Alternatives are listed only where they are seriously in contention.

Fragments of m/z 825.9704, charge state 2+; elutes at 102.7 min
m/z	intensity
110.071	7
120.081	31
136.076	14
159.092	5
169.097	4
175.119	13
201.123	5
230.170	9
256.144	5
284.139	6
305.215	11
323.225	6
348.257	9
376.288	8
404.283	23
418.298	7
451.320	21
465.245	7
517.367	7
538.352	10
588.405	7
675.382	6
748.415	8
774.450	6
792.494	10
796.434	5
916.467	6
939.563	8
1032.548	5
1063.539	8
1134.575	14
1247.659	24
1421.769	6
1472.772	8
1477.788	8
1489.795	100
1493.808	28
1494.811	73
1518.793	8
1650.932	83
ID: [TMTpro]-VIAFGFLNYFR, 99%
Precursor error: +0.5 ppm | Share of listed intensity explained: 43% | Protein match: Voltage-dependent R-type calcium channel subunit alpha-1E (Cacna1e, Q07652) | Residues: 1481-1491 | Neutral mass: 1649.926 Da
Identified fragments:
mz,ion
120.081,immonium F
136.076,immonium Y
175.119,y1
305.215,intact tag
376.288,a1
404.283,b1
517.367,b2
588.405,b3
792.494,b5
916.467,y7
939.563,b6
1063.539,y8
1134.575,y9
1247.659,y10
1650.932,parent

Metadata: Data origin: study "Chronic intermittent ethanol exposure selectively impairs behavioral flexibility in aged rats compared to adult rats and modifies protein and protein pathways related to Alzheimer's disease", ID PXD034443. The sample is from Rattus norvegicus. Sample conditions: material: hippocampus; time: young adult (8 weeks old at start); tmt mix: ethanol gavage and water gavage rats; fraction: 13. Protease: trypsin. Instrument = Q Exactive HF.